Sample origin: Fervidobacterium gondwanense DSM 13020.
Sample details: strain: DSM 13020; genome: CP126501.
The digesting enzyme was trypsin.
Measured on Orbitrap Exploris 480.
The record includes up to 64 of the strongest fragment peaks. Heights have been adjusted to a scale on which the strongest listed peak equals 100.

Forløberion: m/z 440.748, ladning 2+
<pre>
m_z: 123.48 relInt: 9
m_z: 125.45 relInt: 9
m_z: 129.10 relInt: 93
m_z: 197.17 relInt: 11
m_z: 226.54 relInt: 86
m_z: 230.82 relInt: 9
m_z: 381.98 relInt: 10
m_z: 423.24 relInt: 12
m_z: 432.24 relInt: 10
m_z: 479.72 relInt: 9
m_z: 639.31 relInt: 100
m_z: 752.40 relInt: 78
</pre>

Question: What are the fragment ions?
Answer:
ion	m/z
y(3) +TFR	423.24
y(5) +SE	639.31
y(6) +L	752.40
p-NH3^2	432.24

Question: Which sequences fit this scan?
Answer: KLSETFR
Confidence: confident
Close rivals: none in contention

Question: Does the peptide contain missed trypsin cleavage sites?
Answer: The sequence shows 1: after K1.

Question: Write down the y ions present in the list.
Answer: y3, y5 and y6.

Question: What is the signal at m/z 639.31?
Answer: That's y(5) at m/z 639.31, in other words the last 5 residues (SETFR), charge 1+.